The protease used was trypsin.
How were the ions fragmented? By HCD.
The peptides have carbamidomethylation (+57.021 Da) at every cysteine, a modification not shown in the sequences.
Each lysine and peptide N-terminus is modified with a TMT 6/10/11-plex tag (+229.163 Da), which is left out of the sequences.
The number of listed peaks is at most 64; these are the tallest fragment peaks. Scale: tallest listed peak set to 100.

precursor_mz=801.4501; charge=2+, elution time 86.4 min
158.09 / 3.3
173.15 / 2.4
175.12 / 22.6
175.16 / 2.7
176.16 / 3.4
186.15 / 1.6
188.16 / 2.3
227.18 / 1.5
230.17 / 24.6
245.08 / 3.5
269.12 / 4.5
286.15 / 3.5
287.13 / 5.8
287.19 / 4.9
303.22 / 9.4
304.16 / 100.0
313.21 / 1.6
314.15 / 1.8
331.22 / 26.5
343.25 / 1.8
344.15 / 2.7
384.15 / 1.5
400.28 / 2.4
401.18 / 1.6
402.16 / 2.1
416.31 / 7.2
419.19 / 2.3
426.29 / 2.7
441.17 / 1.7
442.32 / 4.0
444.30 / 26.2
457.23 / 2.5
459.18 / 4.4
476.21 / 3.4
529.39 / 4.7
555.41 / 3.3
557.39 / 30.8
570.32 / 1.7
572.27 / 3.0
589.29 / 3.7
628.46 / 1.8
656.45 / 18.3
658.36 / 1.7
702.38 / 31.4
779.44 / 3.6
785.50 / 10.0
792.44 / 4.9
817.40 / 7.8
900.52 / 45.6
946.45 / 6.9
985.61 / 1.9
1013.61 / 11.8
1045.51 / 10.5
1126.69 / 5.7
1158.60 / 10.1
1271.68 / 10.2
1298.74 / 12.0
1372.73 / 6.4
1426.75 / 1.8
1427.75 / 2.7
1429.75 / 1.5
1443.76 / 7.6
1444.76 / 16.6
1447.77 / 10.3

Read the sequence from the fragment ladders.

The 2+ precursor at m/z 801.4501 corresponds to a neutral mass of 1600.886 Da.

y series, C-terminal residue first, counted from water plus a proton (19.018):
y1 175.12: +156.10 = R
y2 304.16: +129.04 = E
y3 419.19: +115.03 = D
y4 476.21: +57.02 = G
y5 589.29: +113.08 = L/I
y6 702.38: +113.09 = L/I
y7 817.40: +115.02 = D
y8 946.45: +129.05 = E
y9 1045.51: +99.06 = V
y10 1158.60: +113.09 = L/I
y11 1271.68: +113.08 = L/I
Last y ion to whole peptide (MH+): 330.21 = T with the terminal +229.16

Beginning at a proton (1.007), read the b ions from the N-terminus:
b1 331.22: +330.21 = T with the terminal +229.16
b2 444.30: +113.08 = L/I
b3 557.39: +113.09 = L/I
b4 656.45: +99.06 = V
b5 785.50: +129.05 = E
b6 900.52: +115.02 = D
b7 1013.61: +113.09 = L/I
b8 1126.69: +113.08 = L/I
b10 1298.74: +172.05 = a gap that may be D + G (this step gives no order)
What remains between the final b ion and the whole peptide (MH+, less water)? 285.14 = a gap that may be E + R, or V + W (this step gives no order)

The matched sequence, TLLVEDILGDER, has a theoretical mass of 1600.887 Da. Caveat: nothing in these steps tells L from I.

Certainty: firm
Explained peaks: 304.16 is y2; 900.52 is b6; 702.38 is y6; 557.39 is b3; 331.22 is b1; 444.30 is b2; 230.17 is whole tag; 175.12 is y1; 656.45 is b4; 1298.74 is b10; 1013.61 is b7; 1045.51 is y9; 1271.68 is y11; 1158.60 is y10; 785.50 is b5; 303.22 is a1; 817.40 is y7; 416.31 is a2; 946.45 is y8; 287.13 is y2-NH3; 1126.69 is b8; 792.44 is p-H2O++; 529.39 is a3; 459.18 is y4-NH3; 589.29 is y5; 245.08 is int(ED); 286.15 is y2-H2O; 476.21 is y4; 158.09 is y1-NH3; 572.27 is y5-NH3; 344.15 is int(VED); 426.29 is b2-H2O; 457.23 is int(LVED); 419.19 is y3; 402.16 is y3-NH3; 985.61 is a7; 628.46 is a4; 401.18 is y3-H2O; 227.18 is int(LL)